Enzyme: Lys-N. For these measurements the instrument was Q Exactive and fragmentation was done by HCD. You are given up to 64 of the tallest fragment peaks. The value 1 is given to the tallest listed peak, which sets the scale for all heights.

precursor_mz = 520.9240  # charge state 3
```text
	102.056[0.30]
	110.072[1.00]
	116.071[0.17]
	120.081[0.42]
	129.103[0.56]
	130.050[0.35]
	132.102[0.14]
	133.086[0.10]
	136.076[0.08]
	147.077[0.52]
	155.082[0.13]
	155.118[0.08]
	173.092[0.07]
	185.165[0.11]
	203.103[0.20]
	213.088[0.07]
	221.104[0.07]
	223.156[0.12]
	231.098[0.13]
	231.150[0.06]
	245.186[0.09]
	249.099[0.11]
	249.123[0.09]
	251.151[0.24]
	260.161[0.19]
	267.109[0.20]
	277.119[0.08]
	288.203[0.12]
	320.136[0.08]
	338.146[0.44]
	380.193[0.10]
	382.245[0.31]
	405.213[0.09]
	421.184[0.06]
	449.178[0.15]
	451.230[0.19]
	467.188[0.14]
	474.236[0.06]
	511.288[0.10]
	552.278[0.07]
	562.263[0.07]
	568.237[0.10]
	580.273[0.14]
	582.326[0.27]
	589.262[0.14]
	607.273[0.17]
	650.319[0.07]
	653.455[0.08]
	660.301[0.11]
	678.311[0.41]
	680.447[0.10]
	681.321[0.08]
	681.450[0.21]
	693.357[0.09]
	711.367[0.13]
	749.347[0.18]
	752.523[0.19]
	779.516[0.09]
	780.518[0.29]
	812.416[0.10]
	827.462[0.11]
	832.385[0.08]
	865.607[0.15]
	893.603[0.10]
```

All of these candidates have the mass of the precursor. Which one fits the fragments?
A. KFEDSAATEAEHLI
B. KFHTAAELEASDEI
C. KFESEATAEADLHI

Final answer: A, KFEDSAATEAEHLI.

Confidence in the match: 0.99
Peak assignments:
110.072 → imm(H)
338.146 → internal AEH
120.081 → imm(F)
678.311 → b6
382.245 → y3
102.056 → imm(E)
582.326 → y5
451.230 → internal AEHL
749.347 → b7
607.273 → b5
589.262 → b5-H2O
132.102 → y1
467.188 → internal EAEH
711.367 → y6
660.301 → b6-H2O
380.193 → internal EHL
511.288 → y4
812.416 → y7
245.186 → y2
405.213 → b3
693.357 → y6-H2O
320.136 → internal AEH-H2O
832.385 → b8-H2O
650.319 → a6